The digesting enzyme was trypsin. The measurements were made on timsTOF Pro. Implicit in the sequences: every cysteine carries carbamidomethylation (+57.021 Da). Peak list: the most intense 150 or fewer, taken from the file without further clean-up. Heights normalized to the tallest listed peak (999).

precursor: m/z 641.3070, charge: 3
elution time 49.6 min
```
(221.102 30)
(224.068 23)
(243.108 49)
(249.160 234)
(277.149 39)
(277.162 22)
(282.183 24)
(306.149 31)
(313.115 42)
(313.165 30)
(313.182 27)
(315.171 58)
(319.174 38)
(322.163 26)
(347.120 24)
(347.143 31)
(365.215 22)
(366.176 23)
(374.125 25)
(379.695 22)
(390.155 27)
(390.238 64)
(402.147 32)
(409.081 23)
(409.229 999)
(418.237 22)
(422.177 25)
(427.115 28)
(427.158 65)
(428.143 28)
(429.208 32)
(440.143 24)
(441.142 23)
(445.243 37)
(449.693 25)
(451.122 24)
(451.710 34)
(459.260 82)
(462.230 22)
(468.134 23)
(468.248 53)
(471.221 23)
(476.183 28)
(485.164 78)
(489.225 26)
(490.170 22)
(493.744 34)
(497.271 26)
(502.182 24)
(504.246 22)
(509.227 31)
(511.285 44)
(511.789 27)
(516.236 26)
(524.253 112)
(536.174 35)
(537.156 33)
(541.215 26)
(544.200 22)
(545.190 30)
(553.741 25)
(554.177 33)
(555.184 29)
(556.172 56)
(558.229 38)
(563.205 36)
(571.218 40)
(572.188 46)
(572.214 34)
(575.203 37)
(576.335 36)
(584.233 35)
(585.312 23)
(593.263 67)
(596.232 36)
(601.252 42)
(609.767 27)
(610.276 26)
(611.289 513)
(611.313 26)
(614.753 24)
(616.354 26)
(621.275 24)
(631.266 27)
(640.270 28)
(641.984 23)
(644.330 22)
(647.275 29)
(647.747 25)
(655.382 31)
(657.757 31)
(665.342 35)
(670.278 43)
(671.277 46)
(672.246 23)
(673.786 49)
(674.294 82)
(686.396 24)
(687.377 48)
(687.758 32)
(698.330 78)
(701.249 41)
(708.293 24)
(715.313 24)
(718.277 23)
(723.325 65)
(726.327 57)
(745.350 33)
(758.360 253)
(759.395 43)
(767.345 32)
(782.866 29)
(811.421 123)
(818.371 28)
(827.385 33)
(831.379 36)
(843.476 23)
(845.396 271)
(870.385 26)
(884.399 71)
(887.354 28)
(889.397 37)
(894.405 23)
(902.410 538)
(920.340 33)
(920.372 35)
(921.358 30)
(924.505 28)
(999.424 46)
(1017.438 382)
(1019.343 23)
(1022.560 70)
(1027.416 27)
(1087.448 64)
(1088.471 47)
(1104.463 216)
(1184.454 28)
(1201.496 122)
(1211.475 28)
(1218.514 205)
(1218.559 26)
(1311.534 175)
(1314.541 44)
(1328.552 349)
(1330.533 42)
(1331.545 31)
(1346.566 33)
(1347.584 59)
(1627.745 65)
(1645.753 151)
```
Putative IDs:
  YLLSVQNSDGSFSDPHR (prob. 99%)
Precursor error: +1.3 ppm; Matched intensity: 57%; Cleavages seen: 13 of 16; Protein match: Complement C4B (Chido/Rodgers blood group) (c4b, A0A8D0CMF4); Residues: 1103-1119
Matched peaks: y3 at 409.229 | y4 at 524.253 | y5 at 611.289 | y5^2+ at 306.149 | y6 at 758.360 | y7 at 845.396 | y8 at 902.410 | y8^2+ at 451.710 | y9 at 1017.438 | y9^2+ at 509.227 | y10 at 1104.463 | y11 at 1218.514 | y11^2+ at 609.767 | y12 at 1346.566 | y12^2+ at 673.786 | y13^2+ at 723.325 | y15 at 1645.753 | b3 at 390.238 | b5 at 576.335 | y7-H2O at 827.385 | y8-H2O at 884.399 | y9-H2O at 999.424 | y10-NH3 at 1087.448 | y11-NH3 at 1201.496 | y11-NH3^2+ at 601.252 | y12-H2O at 1328.552 | y15-H2O at 1627.745 | b4-H2O at 459.260 | b6-H2O at 686.396 | b6-NH3 at 687.377 | a2 at 249.160 | int. QN at 243.108 | int. SDGS at 347.120 | int. SVQN at 429.208
Likely co-fragmented peptide: MEPIITEYSAK, charge 2, m/z 641.32; its peaks: y4 at 468.248 | y6 at 698.330 | y7 at 811.421 | y8 at 924.505